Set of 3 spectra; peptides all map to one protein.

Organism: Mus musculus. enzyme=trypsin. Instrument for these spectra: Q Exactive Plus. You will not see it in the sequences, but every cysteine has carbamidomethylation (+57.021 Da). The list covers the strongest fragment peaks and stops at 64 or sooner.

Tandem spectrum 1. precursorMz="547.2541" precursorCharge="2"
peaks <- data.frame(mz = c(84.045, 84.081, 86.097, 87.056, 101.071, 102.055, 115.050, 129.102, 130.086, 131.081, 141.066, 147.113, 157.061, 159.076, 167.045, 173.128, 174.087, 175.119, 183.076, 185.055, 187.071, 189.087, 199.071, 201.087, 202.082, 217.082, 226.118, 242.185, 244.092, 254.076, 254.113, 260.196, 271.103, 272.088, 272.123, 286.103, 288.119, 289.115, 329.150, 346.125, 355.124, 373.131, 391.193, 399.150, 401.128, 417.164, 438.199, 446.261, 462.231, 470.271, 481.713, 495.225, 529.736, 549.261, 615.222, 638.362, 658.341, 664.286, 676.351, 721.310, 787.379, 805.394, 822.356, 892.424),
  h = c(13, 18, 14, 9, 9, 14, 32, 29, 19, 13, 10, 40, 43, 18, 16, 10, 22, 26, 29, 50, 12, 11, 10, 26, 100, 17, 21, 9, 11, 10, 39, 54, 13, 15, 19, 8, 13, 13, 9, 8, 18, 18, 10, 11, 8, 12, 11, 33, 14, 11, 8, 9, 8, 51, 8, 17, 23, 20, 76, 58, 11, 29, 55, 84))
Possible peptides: {"SNSEETGELK": 0.99}
Marked peaks: y1 at 147.113, y2 at 260.196, y4 at 446.261, y6 at 676.351, y7 at 805.394, y8 at 892.424, b2 at 202.082, b3 at 289.115, y1-18 at 129.102, y1-17 at 130.086, y2-18 at 242.185, y6-18 at 658.341, y7-18 at 787.379, y8-17^2 at 438.199, y9-17^2 at 495.225, b2-17 at 185.055, b3-18 at 271.103, b3-17 at 272.088, b4-17 at 401.128, a2 at 174.087, TG-28 internal at 131.081, TG-18 internal at 141.066, TG internal at 159.076, GE internal at 187.071, SE-28 internal at 189.087, SE-18 internal at 199.071, SE internal at 217.082, ETG internal at 288.119, SEE internal at 346.125, EETG internal at 417.164, immonium E-18 at 84.045, immonium K-17 at 84.081, immonium L/I at 86.097, immonium N at 87.056, immonium E at 102.055

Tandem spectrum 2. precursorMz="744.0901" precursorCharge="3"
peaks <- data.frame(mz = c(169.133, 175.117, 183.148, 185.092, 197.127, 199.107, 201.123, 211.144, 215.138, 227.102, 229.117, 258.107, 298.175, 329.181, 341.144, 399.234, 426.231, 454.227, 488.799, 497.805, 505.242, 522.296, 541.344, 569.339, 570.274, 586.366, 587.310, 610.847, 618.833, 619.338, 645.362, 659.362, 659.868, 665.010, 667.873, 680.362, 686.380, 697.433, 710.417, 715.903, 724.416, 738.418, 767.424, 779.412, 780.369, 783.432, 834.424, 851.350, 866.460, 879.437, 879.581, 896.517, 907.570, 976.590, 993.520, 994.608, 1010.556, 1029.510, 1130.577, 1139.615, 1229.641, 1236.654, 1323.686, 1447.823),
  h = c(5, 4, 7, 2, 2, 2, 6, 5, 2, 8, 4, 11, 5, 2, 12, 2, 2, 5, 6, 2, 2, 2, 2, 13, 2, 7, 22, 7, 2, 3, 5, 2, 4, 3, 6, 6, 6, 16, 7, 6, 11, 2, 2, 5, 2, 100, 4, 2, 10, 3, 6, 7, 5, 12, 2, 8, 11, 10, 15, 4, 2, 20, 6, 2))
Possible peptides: {"RLEGLKPLSPENLPVPEVSR": 0.99}
Marked peaks: y1 at 175.117, y5 at 587.310, y6 at 686.380, y7 at 783.432, y8 at 896.517, y9 at 1010.556, y11 at 1236.654, y11^2 at 618.833, y12 at 1323.686, b3 at 399.234, b5 at 569.339, b6 at 697.433, b8 at 907.570, b9 at 994.608, b9^2 at 497.805, b11^2 at 610.847, b12^2 at 667.873, b13 at 1447.823, b13^2 at 724.416, b9-18 at 976.590, b9-18^2 at 488.799, b12-17^2 at 659.362, b13-17^2 at 715.903, a5 at 541.344, a8 at 879.581, precursor-17^3 at 738.418, PV-28 internal at 169.133, PL-28 internal at 183.148, SP internal at 185.092, PV internal at 197.127, PE-28 internal at 199.107, LS internal at 201.123, PL internal at 211.144, PE internal at 227.102, EV internal at 229.117, PLS internal at 298.175, PEN internal at 341.144, PENL internal at 454.227, y11^2 iso1 at 619.338

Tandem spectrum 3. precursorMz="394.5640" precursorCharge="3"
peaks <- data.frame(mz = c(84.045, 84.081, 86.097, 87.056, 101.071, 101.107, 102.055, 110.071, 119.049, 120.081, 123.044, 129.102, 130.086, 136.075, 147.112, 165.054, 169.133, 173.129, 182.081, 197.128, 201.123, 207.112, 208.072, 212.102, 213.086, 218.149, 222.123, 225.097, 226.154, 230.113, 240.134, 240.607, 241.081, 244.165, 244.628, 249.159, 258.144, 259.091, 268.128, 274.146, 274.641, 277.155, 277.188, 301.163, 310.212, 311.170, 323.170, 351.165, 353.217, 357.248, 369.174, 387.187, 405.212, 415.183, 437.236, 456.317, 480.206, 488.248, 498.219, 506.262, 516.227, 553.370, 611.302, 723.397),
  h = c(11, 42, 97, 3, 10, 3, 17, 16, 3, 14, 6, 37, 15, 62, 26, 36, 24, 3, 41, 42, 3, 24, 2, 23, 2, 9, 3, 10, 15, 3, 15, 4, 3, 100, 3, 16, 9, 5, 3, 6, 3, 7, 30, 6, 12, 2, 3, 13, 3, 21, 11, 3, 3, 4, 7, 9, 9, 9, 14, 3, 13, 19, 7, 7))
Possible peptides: {"EKEELPVIPK": 0.99}
Marked peaks: y1 at 147.112, y2 at 244.165, y3 at 357.248, y4 at 456.317, y5 at 553.370, y5^2 at 277.188, b2 at 258.144, b3 at 387.187, b4 at 516.227, y1-18 at 129.102, y1-17 at 130.086, y2-18 at 226.154, b2-18 at 240.134, b3-18 at 369.174, b4-18 at 498.219, b5-18 at 611.302, a1 at 102.055, PV-28 internal at 169.133, PV internal at 197.128, EE-18 internal at 241.081, EE internal at 259.091, LPV internal at 310.212, immonium E-18 at 84.045, immonium K-17 at 84.081, immonium L/I at 86.097, immonium K at 101.107

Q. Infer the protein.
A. Coiled-coil domain-containing protein 86 (Ccdc86, Q9JJ89).

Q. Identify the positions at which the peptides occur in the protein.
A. RLEGLKPLSPENLPVPEVSR (10-29), SNSEETGELK (39-48), EKEELPVIPK (294-303).

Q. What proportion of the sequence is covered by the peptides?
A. In residues: 40 of 426, or 9%.